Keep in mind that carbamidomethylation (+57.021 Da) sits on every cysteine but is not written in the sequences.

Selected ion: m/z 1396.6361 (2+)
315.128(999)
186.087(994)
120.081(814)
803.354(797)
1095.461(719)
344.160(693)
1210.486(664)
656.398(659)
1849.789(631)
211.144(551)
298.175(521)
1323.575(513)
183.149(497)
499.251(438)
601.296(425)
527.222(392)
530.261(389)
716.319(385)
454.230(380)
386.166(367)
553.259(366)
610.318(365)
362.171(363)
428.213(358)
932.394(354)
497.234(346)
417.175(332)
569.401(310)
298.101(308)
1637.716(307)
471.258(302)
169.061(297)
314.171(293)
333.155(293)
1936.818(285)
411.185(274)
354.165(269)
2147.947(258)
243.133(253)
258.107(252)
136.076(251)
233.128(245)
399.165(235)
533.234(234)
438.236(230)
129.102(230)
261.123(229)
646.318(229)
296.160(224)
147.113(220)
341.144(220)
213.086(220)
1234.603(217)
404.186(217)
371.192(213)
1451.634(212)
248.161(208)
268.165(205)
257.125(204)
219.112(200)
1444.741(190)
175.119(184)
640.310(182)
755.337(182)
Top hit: GQELAFPLSPDWQIDYESYDW(kyn)TK 0.90
Molecular formula: C129H178N28O42
Theoretical neutral mass: 2791.2653 Da
Mass error: -2.8 ppm
Backbone bonds with an ion: 19 of 22
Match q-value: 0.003
Observed mass: 2791.258 Da
Stretches of unproven order: G1-Q2, P7-L8, P10-D11
Peak labels:
| m/z | ion |
|---|---|
| 120.081 | immonium F |
| 129.102 | y1-H2O |
| 136.076 | immonium Y |
| 147.113 | y1 |
| 169.061 | b2-NH3 |
| 183.149 | PL-CO internal |
| 186.087 | b2 |
| 211.144 | PL internal |
| 213.086 | PD internal |
| 219.112 | AF internal |
| 243.133 | EL internal |
| 248.161 | y2 |
| 258.107 | QE internal |
| 296.160 | ELA-H2O internal |
| 298.101 | b3-NH3 |
| 298.175 | PLS internal |
| 314.171 | ELA internal |
| 315.128 | b3 |
| 371.192 | QEL internal |
| 399.165 | PDW internal |
| 411.185 | b4-NH3 |
| 428.213 | b4 |
| 438.236 | y3 |
| 471.258 | a5 |
| 499.251 | b5 |
| 527.222 | PDWQ internal |
| 553.259 | y4 |
| 640.310 | PDWQI internal |
| 646.318 | b6 |
| 716.319 | y5 |
| 755.337 | PDWQID internal |
| 803.354 | y6 |
| 932.394 | y7 |
| 1095.461 | y8 |
| 1210.486 | y9 |
| 1323.575 | y10 |
| 1451.634 | y11 |
| 1637.716 | y12 |
| 1849.789 | y14 |
| 1936.818 | y15 |

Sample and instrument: The study covers Spodoptera frugiperda and Trichoplusia ni. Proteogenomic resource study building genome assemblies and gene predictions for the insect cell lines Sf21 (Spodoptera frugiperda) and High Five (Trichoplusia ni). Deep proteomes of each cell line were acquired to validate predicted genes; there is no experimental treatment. Sample conditions: strain: Sf21; material: cells; extract: tryptic peptides, high pH reversed-phase prefractionated; method: MaxQuant Andromeda peak list, HCD FTMS. The proteins were cleaved with trypsin. Charge deconvolution was applied to those fragments whose charge was readable.